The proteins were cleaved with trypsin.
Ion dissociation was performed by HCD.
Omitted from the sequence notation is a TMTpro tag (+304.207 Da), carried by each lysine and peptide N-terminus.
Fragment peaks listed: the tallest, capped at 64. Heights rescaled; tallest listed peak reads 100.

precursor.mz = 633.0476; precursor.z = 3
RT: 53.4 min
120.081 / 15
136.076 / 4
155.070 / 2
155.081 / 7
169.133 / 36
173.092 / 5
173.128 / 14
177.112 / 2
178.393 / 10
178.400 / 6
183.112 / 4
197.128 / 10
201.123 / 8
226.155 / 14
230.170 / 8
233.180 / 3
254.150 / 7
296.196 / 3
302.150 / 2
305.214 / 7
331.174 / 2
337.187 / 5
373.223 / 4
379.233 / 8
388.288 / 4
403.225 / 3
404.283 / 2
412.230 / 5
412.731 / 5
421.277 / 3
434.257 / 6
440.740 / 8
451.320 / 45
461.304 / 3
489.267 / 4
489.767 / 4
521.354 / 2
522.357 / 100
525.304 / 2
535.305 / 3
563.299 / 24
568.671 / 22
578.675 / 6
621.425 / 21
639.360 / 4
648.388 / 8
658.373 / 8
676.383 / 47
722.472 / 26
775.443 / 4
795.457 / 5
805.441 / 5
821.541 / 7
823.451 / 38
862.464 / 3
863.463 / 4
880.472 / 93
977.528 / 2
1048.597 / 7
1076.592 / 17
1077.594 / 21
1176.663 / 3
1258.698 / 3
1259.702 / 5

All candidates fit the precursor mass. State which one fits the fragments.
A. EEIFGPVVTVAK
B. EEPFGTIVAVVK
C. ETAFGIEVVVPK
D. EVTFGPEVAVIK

A fits best. Matched b and y ions stand at 12 for A, 3 for B, 3 for C and 2 for D.

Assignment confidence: 0.99
What each peak is: immonium F at 120.081; internal GP at 155.081; internal PV-CO at 169.133; internal VT-CO at 173.128; internal VT-H2O at 183.112; internal PV at 197.128; internal VT at 201.123; internal GPV at 254.150; internal PVV at 296.196; internal FGP at 302.150; cleaved tag at 305.214; b1 at 434.257; y1 at 451.320; y2 at 522.357; a2 at 535.305; b2 at 563.299; y3 at 621.425; a3 at 648.388; b3-H2O at 658.373; b3 at 676.383; y4 at 722.472; a4 at 795.457; b4-H2O at 805.441; y5 at 821.541; b4 at 823.451; b5-H2O at 862.464; b5 at 880.472; b6 at 977.528; a7 at 1048.597; b7 at 1076.592; b7 iso1 at 1077.594; b9-H2O at 1258.698